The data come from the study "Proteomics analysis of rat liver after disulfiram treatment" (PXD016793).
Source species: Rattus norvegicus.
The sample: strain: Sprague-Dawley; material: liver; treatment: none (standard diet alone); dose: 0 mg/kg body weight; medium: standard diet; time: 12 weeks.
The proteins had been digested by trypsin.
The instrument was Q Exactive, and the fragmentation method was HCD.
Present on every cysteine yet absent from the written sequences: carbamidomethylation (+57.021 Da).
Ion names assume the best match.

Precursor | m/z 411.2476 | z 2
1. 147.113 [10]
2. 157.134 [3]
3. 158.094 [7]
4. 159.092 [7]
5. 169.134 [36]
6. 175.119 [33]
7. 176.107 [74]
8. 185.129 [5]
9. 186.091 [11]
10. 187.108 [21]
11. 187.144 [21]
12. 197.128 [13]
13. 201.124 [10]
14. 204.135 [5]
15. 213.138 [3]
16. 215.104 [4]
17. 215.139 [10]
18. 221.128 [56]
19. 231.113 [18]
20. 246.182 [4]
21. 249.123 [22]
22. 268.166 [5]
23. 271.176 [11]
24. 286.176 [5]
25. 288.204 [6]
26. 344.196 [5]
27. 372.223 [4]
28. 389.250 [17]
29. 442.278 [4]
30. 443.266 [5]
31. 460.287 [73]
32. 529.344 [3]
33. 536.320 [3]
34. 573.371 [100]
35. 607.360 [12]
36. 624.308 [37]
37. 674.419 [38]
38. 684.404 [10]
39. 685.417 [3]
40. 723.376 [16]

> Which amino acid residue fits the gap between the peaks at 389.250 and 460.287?
The two peaks differ by 71.037; this matches alanine (A), residue mass 71.037.

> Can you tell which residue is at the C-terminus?
Arginine (R)

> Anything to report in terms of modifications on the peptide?
No modifications to list.

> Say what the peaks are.
ion	m/z
y1 +R	175.119
y2 +L	288.204
y3 +T	389.250
y4 +A	460.287
y5 +I	573.371
y6 +T	674.419
b2 +FT	249.123
y1-NH3	158.094
y2-NH3	271.176
y3-NH3	372.223
y4-H2O	442.278
y4-NH3	443.266
b2-H2O	231.113
b3-H2O	344.196
a2	221.128
internal IA-CO	157.134
internal IA	185.129
internal TI-CO	187.144
internal TI-H2O	197.128
internal TI	215.139
internal TIA-H2O	268.166
internal TIA	286.176

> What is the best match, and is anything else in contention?
FTIATLR
Est. probability: 99%

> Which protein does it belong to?
Cytochrome P450 2A2 (Cyp2a2, P15149), residues 129 to 135.

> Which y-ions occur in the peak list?
y1, y2, y3, y4, y5 and y6.

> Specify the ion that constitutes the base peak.
m/z: 573.371 | Ion: y5 | Description: the last 5 residues (IATLR), charge 1+